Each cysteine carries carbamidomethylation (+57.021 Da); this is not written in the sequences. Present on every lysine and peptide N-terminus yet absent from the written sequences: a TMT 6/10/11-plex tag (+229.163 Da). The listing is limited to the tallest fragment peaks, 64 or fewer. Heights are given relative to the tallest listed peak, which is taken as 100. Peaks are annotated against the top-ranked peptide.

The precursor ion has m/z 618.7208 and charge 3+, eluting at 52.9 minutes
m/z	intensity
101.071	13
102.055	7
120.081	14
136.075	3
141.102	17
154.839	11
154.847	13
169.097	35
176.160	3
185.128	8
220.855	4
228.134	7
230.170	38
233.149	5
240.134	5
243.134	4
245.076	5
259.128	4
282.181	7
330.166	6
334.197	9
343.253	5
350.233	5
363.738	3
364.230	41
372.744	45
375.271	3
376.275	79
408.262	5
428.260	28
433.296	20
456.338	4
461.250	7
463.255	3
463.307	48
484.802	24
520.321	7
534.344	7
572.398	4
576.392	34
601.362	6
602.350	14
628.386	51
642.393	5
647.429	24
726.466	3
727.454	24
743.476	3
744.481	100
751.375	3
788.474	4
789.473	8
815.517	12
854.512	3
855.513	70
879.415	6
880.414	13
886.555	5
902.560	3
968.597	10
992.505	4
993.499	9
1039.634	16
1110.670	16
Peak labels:
m/z 101.071: imm Q
m/z 141.102: int(AP-CO)
m/z 169.097: int(AP)
m/z 185.128: int(LA)
m/z 228.134: int(VQ)
m/z 230.170: intact tag
m/z 240.134: int(AAP)
m/z 282.181: int(PAL)
m/z 343.253: b1
m/z 363.738: y5-H2O++
m/z 364.230: y5-NH3++
m/z 372.744: y5++
m/z 376.275: y1
m/z 408.262: y6++
m/z 456.338: b2
m/z 463.307: y2
m/z 576.392: y3
m/z 628.386: b4
m/z 647.429: y4
m/z 726.466: y5-H2O
m/z 727.454: b5
m/z 744.481: y5
m/z 815.517: y6
m/z 855.513: b6
m/z 886.555: y7
m/z 968.597: b7
m/z 1039.634: b8
m/z 1110.670: b9
Interpretation: LLGDVQLAAPALSK
P(correct): 99%
Mods: only the fixed ones
Molecular formula: C79[13C]8H150N18[15N]2O23
Theoretical neutral mass: 1853.1392 Da
Bonds covered: 12 of 13
Protein match: C4-dicarboxylate ABC transporter (DQK91_02275, A0A6P1ZQB6)
Location: 82-95
Organism: Oceanidesulfovibrio marinus
Observed mass: 1853.141 Da
Peptide ends: one end was not made by the enzyme
Residues the ladder does not order: G3-D4

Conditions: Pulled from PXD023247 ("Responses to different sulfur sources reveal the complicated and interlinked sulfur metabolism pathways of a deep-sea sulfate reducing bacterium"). This one is from Oceanidesulfovibrio marinus. Recorded for this sample: run type: fraction series; strain: CS1; material: cells. Proteins were proteolysed with trypsin. The instrument was Q Exactive Plus, and the fragmentation method was HCD.